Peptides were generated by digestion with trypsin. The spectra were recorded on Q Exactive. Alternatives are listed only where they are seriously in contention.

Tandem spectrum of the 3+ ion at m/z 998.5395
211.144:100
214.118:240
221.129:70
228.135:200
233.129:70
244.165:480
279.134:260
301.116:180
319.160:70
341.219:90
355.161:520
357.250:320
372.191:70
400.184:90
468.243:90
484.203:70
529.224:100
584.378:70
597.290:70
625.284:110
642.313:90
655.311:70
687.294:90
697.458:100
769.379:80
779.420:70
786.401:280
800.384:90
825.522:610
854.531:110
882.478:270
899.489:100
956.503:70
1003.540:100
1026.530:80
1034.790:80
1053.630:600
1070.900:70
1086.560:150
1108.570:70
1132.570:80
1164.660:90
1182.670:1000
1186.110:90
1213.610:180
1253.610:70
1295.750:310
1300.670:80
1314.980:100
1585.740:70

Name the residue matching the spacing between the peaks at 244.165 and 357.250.
That is a gap of 113.085, so it matches leucine or isoleucine (L/I) (residue mass 113.084).

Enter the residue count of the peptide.
Residue count: 29.

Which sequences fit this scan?
NEGVSSVLLGSSTPEQLIEN[Deamidated]LGAIQVLPK [98%]

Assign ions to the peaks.
211.14	internal LP
228.14	internal QV
244.17	y2+
301.12	b3+
341.22	internal IQV
355.16	internal PEQ
357.25	y3+
372.19	a4+
400.18	b4+
468.24	internal PEQL
584.38	y5+
655.31	b7-H2O+
697.46	y6+
769.38	b8-NH3+
786.40	b8+
825.52	y8+
899.49	b9+
956.50	b10+
1053.63	y10+
1164.66	y11-H2O+
1182.67	y11+
1213.61	b13-H2O+
1295.75	y12+

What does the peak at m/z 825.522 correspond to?
You are looking at y8+ at m/z 825.522, which corresponds to the last 8 residues (GAIQVLPK), charge 1+.